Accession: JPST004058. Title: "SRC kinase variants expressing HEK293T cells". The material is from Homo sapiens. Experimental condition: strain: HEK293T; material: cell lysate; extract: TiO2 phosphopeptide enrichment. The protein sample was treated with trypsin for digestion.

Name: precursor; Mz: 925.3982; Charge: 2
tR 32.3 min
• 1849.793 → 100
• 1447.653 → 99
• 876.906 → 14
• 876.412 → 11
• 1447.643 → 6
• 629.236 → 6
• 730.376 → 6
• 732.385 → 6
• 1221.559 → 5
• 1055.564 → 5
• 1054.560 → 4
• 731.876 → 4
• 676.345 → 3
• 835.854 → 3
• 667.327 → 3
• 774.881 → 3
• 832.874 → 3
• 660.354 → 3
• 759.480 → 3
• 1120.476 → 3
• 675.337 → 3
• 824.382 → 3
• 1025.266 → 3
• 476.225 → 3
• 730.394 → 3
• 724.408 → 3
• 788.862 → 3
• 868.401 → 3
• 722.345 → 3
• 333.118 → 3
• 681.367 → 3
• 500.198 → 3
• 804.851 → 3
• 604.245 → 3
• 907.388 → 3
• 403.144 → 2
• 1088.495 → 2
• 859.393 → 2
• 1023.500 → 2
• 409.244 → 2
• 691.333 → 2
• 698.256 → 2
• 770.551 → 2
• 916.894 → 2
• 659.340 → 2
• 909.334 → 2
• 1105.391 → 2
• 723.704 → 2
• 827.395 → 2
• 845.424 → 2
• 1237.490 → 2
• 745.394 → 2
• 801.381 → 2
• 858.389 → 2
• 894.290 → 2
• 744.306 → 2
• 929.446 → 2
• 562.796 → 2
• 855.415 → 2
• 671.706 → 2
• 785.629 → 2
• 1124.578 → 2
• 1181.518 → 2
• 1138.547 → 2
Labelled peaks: [(409.244, "y3"), (659.340, "y5"), (730.376, "y6"), (1054.560, "y9"), (1221.559, "y10"), (1447.653, "y12"), (788.862, "y13²⁺"), (403.144, "b4"), (500.198, "b5"), (629.236, "b6"), (827.395, "y7-NH3"), (675.337, "y12-H3PO4²⁺"), (698.256, "b7-H3PO4"), (876.412, "precursor-H3PO4²⁺"), (916.894, "precursor-NH3²⁺"), (1849.793, "precursor"), (1055.564, "y9 M+1")]
Best candidate: ADSEPES[Phospho]PLNASYVYK [confident]
Molecular formula: C78H117N18O32P; Calculated monoisotopic mass: 1848.7819 Da; Mass error: -0.0 ppm; Intensity explained: 66%; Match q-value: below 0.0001; Protein: Probable ATP-dependent RNA helicase DDX59 (DDX59, Q5T1V6); Location: 154-169; Observed mass: 1848.782 Da